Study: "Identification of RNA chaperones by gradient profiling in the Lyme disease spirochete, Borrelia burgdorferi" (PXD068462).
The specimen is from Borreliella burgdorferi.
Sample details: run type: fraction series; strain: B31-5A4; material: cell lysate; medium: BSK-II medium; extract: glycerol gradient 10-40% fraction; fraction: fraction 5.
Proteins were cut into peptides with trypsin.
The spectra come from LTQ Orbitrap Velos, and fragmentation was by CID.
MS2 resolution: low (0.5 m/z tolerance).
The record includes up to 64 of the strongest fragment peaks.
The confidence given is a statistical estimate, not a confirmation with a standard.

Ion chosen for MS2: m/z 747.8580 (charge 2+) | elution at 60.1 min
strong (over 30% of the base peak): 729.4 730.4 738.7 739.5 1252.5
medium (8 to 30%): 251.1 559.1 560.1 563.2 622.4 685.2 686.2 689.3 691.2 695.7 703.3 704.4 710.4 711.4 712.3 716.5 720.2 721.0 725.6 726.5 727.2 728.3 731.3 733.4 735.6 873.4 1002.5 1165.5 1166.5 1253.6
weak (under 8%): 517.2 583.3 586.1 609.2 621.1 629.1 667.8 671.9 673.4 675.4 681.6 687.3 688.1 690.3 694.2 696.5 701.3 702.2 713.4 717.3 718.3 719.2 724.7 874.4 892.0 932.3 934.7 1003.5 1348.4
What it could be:
- NKSYEYFSSLEK [99%]
Precursor error: -1.6 ppm
Matched intensity: 28%
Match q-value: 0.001
Protein: Polyribonucleotide nucleotidyltransferase (pnp, O51745)
Residues: 268-279
Neutral mass: 1493.701 Da
Ion assignments: 563.2 -> y5, 710.4 -> y6, 873.4 -> y7, 1002.5 -> y8, 1165.5 -> y9, 583.3 -> y9++, 1252.5 -> y10, 622.4 -> b5, 932.3 -> b7, 738.7 -> p-H2O++, 874.4 -> y7 isotope, 1003.5 -> y8 isotope, 1166.5 -> y9 isotope, 1253.6 -> y10 isotope